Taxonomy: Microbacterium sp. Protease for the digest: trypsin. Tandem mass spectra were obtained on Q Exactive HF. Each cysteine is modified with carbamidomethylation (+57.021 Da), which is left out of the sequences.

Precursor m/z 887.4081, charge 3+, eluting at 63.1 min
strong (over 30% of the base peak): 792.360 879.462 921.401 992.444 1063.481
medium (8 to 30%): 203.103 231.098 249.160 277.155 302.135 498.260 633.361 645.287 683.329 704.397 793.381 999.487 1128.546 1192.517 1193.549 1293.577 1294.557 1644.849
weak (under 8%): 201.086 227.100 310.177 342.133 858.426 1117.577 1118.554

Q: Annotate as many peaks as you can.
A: 1063.481 y9, 792.360 y6, 992.444 y8, 921.401 y7, 704.397 b6, 249.160 a2, 231.098 int(ET), 1192.517 y10, 302.135 int(TAE), 277.155 b2, 633.361 b5, 645.287 y5, 498.260 y4, 203.103 int(ET-CO), 1293.577 y11, 310.177 y2, 201.086 int(AE)

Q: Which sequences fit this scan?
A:
  LYDKLAGM[Oxidation]TGTAETEAAEFM[Oxidation]STYK, 0.90
  LYDKLSGMTGTAETEAAEFM[Oxidation]STYK, 0.05

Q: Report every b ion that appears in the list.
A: b2, b5 and b6.